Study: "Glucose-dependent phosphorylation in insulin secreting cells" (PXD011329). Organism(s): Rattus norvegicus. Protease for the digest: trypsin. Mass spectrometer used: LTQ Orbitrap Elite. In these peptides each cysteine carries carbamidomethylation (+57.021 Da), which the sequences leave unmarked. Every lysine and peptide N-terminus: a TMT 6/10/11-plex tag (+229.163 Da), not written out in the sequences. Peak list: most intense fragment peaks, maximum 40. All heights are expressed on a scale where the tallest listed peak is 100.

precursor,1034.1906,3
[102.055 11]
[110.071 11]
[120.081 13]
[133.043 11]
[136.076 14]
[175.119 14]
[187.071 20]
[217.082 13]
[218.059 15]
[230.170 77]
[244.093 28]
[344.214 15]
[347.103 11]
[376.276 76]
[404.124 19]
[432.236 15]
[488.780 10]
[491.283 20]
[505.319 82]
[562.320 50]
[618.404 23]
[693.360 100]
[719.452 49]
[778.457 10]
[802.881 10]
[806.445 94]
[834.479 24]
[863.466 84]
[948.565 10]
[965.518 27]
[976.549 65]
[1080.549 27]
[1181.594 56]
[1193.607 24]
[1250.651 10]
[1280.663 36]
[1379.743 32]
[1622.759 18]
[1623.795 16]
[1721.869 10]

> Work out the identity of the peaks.
376.276: y1; 505.319: y2; 618.404: y3; 719.452: y4; 834.479: y5; 965.518: y6; 1080.549: y7; 1181.594: y8; 1280.663: y9; 1379.743: y10; 344.214: b1; 491.283: b2; 562.320: b3; 693.360: b4; 806.445: b5; 863.466: b6; 976.549: b7; 1193.607: b9; 1622.759: b14; 187.071: internal GE; 217.082: internal TD; 218.059: internal GC; 244.093: internal GEG; 347.103: internal CGE; 404.124: internal GCGE; 102.055: Imm-E; 120.081: Imm-F; 133.043: Imm-C(cam); 230.170: intact tag

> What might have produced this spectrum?
NFAMIGLGCGEGGEVVVTDMDTIEK
Posterior probability: 99%

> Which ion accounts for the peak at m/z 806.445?
The signal at m/z 806.445 corresponds to b5, namely the first 5 residues (NFAMI), charge 1+.

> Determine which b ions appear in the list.
b1, b2, b3, b4, b5, b6, b7, b9 and b14.